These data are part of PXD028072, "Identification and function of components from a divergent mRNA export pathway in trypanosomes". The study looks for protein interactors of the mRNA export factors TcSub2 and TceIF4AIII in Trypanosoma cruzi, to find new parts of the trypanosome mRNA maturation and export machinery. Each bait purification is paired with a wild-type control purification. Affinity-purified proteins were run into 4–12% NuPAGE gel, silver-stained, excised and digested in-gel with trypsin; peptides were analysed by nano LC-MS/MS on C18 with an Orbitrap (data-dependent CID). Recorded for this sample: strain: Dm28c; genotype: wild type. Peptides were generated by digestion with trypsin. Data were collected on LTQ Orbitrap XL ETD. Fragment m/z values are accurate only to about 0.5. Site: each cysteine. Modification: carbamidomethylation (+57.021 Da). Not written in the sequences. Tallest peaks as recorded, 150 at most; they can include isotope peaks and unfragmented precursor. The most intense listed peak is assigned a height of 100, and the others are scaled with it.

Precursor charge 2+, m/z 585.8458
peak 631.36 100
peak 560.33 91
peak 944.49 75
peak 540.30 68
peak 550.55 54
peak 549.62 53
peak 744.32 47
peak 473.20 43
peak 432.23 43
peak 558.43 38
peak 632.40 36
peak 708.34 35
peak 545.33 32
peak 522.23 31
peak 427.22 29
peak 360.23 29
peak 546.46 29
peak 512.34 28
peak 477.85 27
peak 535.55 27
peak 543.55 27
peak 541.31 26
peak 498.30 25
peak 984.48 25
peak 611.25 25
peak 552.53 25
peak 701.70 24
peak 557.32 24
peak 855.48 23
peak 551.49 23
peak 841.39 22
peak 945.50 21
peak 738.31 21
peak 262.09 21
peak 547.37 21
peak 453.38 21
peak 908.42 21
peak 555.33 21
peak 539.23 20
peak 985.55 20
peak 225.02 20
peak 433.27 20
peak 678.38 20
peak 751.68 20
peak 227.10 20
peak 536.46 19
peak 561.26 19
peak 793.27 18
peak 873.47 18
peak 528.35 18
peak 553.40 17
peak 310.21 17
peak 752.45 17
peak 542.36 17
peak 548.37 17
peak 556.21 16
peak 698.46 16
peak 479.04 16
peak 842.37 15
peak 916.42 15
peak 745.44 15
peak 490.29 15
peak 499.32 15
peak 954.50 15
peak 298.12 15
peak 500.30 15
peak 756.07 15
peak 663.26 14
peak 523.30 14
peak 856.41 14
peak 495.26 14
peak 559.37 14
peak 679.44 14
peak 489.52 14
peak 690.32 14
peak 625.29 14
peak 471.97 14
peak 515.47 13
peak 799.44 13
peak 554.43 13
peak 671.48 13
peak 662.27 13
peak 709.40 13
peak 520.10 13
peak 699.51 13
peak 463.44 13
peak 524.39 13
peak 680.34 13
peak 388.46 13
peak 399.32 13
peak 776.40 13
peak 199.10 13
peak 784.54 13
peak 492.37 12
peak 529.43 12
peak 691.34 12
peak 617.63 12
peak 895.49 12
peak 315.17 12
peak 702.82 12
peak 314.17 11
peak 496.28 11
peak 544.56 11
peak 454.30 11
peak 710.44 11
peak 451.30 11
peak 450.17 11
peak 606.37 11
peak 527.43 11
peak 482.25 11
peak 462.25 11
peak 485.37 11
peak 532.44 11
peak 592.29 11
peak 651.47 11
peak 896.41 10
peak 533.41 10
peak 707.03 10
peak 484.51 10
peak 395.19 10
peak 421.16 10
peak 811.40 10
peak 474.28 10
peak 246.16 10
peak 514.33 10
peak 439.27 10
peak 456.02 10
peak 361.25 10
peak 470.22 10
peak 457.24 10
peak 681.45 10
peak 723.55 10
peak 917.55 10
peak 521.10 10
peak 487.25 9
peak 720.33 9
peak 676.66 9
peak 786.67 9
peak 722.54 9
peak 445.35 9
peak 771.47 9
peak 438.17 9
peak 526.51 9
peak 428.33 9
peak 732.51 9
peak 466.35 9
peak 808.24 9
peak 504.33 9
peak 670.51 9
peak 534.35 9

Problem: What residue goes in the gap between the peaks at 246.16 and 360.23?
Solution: The residue mass of asparagine (N) is 114.04, which matches the gap of 114.07.

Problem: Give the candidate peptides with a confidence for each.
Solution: LIAELASINAR
Conf.: 99%
Runners-up: none

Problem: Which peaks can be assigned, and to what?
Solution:
631.36	y6
560.33	y5
944.49	y9
540.30	b5
744.32	y7
473.20	y4
632.40	y6 13C
427.22	b4
360.23	y3
541.31	b5 13C
611.25	b6
945.50	y9 13C
227.10	b2
561.26	y5 13C
873.47	y8
698.46	b7
745.44	y7 13C
298.12	b3
811.40	b8
474.28	y4 13C
246.16	y2
361.25	y3 13C
428.33	b4 13C

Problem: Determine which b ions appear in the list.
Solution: b2, b3, b4, b5, b6, b7 and b8.

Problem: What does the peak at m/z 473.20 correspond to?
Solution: mz=473.20; ion=y4; description=the last 4 residues (INAR), charge 1+

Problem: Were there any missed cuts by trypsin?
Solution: No.

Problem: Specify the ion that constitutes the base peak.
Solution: Assignment for m/z 631.36: y6, i.e. the last 6 residues (ASINAR), charge 1+.